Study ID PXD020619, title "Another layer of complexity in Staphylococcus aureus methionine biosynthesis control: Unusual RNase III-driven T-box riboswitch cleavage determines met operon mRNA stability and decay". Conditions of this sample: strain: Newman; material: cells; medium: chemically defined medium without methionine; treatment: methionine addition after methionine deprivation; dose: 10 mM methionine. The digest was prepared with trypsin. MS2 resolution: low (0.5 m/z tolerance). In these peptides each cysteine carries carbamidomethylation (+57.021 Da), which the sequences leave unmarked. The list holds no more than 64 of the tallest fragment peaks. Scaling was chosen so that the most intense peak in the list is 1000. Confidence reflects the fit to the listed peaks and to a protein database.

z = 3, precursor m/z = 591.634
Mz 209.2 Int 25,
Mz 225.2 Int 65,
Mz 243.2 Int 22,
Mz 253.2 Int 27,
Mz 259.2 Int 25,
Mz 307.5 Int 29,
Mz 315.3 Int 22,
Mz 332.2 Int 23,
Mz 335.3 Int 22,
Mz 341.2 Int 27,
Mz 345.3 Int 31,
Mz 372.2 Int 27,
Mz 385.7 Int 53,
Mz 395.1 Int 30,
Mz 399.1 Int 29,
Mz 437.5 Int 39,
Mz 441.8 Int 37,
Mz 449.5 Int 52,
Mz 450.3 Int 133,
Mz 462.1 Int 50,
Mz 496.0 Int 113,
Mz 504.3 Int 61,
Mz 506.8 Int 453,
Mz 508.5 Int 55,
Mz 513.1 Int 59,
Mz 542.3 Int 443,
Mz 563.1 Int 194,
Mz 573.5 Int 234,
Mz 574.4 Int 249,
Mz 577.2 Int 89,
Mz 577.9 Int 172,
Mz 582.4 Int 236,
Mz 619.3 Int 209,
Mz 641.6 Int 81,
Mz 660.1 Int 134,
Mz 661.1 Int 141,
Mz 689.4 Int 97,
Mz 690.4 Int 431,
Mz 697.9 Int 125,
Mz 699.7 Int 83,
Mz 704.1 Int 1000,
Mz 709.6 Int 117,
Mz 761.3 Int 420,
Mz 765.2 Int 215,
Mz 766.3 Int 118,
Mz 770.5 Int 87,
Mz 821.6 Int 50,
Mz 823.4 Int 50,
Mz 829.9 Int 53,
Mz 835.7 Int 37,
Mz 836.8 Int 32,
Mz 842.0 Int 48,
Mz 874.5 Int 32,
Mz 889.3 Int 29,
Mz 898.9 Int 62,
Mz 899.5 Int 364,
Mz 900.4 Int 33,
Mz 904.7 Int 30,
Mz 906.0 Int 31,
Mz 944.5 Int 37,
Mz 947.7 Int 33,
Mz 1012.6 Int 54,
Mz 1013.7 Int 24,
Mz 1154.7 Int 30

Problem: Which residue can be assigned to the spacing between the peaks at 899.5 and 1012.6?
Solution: The spacing comes out at 113.1. That corresponds to leucine or isoleucine (L/I), residue mass 113.1.

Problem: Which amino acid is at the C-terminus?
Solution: Lysine (K).

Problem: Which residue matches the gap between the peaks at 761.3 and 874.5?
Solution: The step is 113.2; leucine or isoleucine (L/I) has residue mass 113.1 and matches it.

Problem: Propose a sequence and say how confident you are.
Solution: M[Oxidation]IAPVLEELAADYEGK[Label:13C(6)15N(2)]
Estimated probability: 0.99

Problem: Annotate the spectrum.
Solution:
| m/z | ion |
|---|---|
| 243.2 | b2-H2O+ |
| 332.2 | b3+ |
| 341.2 | y3+ |
| 450.3 | b8++ |
| 504.3 | y4+ |
| 506.8 | b9++ |
| 542.3 | b10++ |
| 577.9 | b11++ |
| 619.3 | y5+ |
| 641.6 | b6+ |
| 690.4 | y6+ |
| 761.3 | y7+ |
| 770.5 | b7+ |
| 874.5 | y8+ |
| 899.5 | b8+ |
| 900.4 | b8+ M+1 |
| 1012.6 | b9+ |
| 1013.7 | b9+ M+1 |
| 1154.7 | b11+ |

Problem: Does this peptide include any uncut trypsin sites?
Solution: It has none.